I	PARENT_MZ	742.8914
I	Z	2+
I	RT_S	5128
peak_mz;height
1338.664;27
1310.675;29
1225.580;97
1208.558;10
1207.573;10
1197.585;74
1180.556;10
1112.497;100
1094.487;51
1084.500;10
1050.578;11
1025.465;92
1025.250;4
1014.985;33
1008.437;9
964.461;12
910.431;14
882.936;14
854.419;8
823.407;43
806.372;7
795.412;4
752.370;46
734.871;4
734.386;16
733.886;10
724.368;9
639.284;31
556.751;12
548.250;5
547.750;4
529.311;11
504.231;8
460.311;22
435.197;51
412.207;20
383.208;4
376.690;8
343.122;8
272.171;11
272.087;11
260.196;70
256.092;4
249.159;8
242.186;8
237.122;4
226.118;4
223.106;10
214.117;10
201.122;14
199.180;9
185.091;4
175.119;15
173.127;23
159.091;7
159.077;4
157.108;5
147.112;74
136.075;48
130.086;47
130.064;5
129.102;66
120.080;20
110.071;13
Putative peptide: RYDGFLASDSIIK
Match confidence: 99%
Mods: none
Elemental formula: C67H105N17O21
Mass error: +0.8 ppm
Matched intensity: 83%
Bond coverage: 9 of 12
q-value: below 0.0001
From protein: RP-L10Ae (MEDL_15486, A0A8S3R1D1)
Protein positions: 50-62
Species: Mytilus edulis
Stretches of unproven order: R1-D3, G4-F5
Peak assignments:
m/z 120.080: immonium F
m/z 129.102: y1-H2O
m/z 130.086: y1-NH3
m/z 136.075: immonium Y
m/z 147.112: y1
m/z 159.077: AS internal
m/z 173.127: SI-CO internal
m/z 201.122: SI internal
m/z 242.186: y2-H2O
m/z 260.196: y2
m/z 376.690: b6++
m/z 412.207: b7++
m/z 435.197: b3
m/z 460.311: y4
m/z 504.231: b9-H2O++
m/z 547.750: b10-H2O++
m/z 548.250: b10-H2O++ M+1
m/z 556.751: b10++
m/z 639.284: b5
m/z 733.886: prec-H2O++
m/z 734.386: prec-H2O++ M+1
m/z 752.370: b6
m/z 795.412: a7
m/z 806.372: b7-NH3
m/z 823.407: b7
m/z 910.431: b8
m/z 1008.437: b9-NH3
m/z 1025.465: b9
m/z 1050.578: y10
m/z 1084.500: a10
m/z 1094.487: b10-H2O
m/z 1112.497: b10
m/z 1197.585: a11
m/z 1207.573: b11-H2O
m/z 1208.558: b11-NH3
m/z 1225.580: b11
m/z 1310.675: a12
m/z 1338.664: b12

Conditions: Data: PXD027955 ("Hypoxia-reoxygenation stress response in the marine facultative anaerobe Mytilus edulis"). The sample was taken from Mytilus edulis. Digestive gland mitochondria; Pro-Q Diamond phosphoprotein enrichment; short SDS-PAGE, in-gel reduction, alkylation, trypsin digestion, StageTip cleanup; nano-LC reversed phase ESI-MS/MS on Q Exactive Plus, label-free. Sample conditions: material: digestive gland mitochondria; extract: phosphoprotein enrichment; treatment: normoxic control. The digesting enzyme was trypsin.